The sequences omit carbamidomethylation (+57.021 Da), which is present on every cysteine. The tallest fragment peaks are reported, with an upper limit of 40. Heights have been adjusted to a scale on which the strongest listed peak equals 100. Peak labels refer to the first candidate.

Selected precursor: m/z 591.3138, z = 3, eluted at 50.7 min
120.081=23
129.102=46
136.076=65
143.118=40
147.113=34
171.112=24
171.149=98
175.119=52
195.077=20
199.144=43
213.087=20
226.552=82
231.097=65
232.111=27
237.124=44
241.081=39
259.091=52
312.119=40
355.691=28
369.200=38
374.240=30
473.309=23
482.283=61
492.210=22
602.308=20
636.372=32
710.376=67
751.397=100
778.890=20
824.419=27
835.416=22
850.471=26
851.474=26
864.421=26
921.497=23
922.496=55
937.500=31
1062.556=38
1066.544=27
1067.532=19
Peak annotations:
mz,ion
171.149,a2
175.119,y1
199.144,b2
355.691,y6++
369.200,y3
482.283,y4
602.308,y10++
710.376,y6
778.890,y13-NH3++
824.419,y7
937.500,y8
1062.556,b9
1066.544,y9
Proposed peptide: VVEQLHELNPMLGHR
Posterior probability: 99%
Other contenders: n/a
Chemical formula: C77H126N24O22S
Bond coverage: 9 of 14
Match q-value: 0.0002
Source protein: Pyruvate, phosphate dikinase (CBS1_01605, A0ABX5QQD2)
Precursor neutral mass: 1770.920 Da
Residues the ladder does not order: E3-L5, P10-M11, G13-H14
Apparently also in the isolation window: EEAVDYVNIK, charge 2, m/z 590.30; its peaks: y1 147.113, b2 259.091, y3 374.240, y4 473.309, y5 636.372, y6 751.397, y7 850.471

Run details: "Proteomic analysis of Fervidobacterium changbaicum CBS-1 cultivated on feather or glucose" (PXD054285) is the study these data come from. The material is from Fervidobacterium changbaicum. Conditions of this sample: strain: CBS-1; genome: CP026721. Cleaved with trypsin. Which instrument? Orbitrap Exploris 480.